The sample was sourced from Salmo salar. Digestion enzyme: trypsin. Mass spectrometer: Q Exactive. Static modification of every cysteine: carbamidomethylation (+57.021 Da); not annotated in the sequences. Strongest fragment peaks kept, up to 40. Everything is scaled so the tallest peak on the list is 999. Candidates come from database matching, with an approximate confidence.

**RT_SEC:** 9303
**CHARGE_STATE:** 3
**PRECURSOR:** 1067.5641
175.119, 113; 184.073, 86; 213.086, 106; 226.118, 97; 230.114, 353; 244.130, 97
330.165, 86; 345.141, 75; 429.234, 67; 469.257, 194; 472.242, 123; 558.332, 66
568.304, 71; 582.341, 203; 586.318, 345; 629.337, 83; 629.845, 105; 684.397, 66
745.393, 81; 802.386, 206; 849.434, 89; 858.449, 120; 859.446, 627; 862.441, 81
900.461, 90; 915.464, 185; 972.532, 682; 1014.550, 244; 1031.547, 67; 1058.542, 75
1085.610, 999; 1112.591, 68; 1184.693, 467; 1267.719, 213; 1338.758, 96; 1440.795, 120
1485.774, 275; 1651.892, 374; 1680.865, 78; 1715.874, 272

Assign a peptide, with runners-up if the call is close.
TQDKITDIVKDLDPDTAM(+15.99)VLINYIFFR [high, 90%]

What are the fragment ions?
175.12 y1
213.09 b2-NH3
230.11 b2
244.13 internal DK
330.17 internal ITD
345.14 b3
429.23 internal TDIV
469.26 y3
472.24 internal KDLD
568.30 b5-H2O
582.34 y4
586.32 b5
629.34 b11 2+
629.85 b11 2+ isotope
745.39 y5
802.39 b7
849.43 b15 2+
858.45 y14 2+
859.45 y6
915.46 b8
972.53 y7
1014.55 b9
1058.54 b19 2+
1085.61 y8
1184.69 y9
1267.72 y10-CH4SO
1338.76 y11-CH4SO
1485.77 b13
1651.89 y14-CH4SO
1680.87 b15-NH3
1715.87 y14

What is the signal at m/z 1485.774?
The ion b13 gives the peak at m/z 1485.774; it corresponds to the first 13 residues (TQDKITDIVKDLD), charge 1+.